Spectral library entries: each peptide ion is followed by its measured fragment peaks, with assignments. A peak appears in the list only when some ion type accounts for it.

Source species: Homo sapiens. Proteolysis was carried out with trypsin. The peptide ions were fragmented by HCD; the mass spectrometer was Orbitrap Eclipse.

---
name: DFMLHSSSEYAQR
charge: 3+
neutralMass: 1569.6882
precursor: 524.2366
peak_list:
  110.071: 12  # Imm-H
  120.080: 13  # Imm-F
  136.075: 23  # Imm-Y
  175.119: 10  # y1
  225.098: 5  # internal HS
  235.107: 100  # a2
  251.150: 12  # internal LH
  263.102: 18  # b2
  286.150: 4  # y2-NH3
  303.177: 12  # y2
  374.214: 37  # y3
  382.191: 16  # internal MLH
  469.222: 6  # internal MLHS
  532.741: 37  # y9++
  537.278: 43  # y4
  580.277: 7  # y10-H2O++
  589.283: 9  # y10++
  644.283: 4  # b5
  645.798: 8  # y11-H2O++
  654.802: 24  # y11++
  666.320: 14  # y5
  731.318: 4  # b6
  753.350: 12  # y6
  840.383: 18  # y7
  887.374: 5  # b8-H2O
  909.399: 6  # y8-H2O
  927.413: 48  # y8
  1016.418: 5  # b9-H2O
  1034.424: 6  # b9
  1064.469: 7  # y9
How sure: 99%

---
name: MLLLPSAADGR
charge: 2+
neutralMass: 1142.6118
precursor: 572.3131
peak_list:
  175.118: 2  # y1
  199.181: 3  # internal LL-CO
  217.137: 24  # a2
  227.175: 3  # internal LL
  232.140: 9  # y2
  245.132: 41  # b2
  337.167: 11  # y7++
  340.260: 2  # internal LLL
  358.216: 37  # b3
  393.710: 2  # y8++
  418.205: 1  # y4
  442.193: 2  # internal PSAAD
  443.305: 3  # a4
  471.301: 2  # b4
  489.243: 2  # y5
  576.274: 4  # y6
  655.311: 2  # y7-H2O
  656.303: 2  # y7-NH3
  673.325: 100  # y7
  786.410: 18  # y8
  899.493: 18  # y9
  1012.581: 2  # y10
How sure: 99%

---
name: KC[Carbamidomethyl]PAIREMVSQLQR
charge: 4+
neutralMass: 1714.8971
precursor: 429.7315
peak_list:
  133.043: 11  # Imm-C(cam)
  175.119: 44  # y1
  271.124: 13  # b2-H2O
  272.107: 17  # b2-NH3
  286.152: 24  # y2-NH3
  289.134: 33  # b2
  303.179: 63  # y2
  416.263: 100  # y3
  493.752: 45  # b8++
  527.297: 48  # y4-NH3
  543.286: 25  # b9++
  544.322: 26  # y4
  567.332: 11  # internal PAIRE
  577.795: 14  # b10-H2O++
  578.302: 19  # b10-H2O++ 13C
  614.329: 27  # y5-NH3
  631.357: 27  # y5
  698.369: 22  # b12-H2O++
How sure: 99%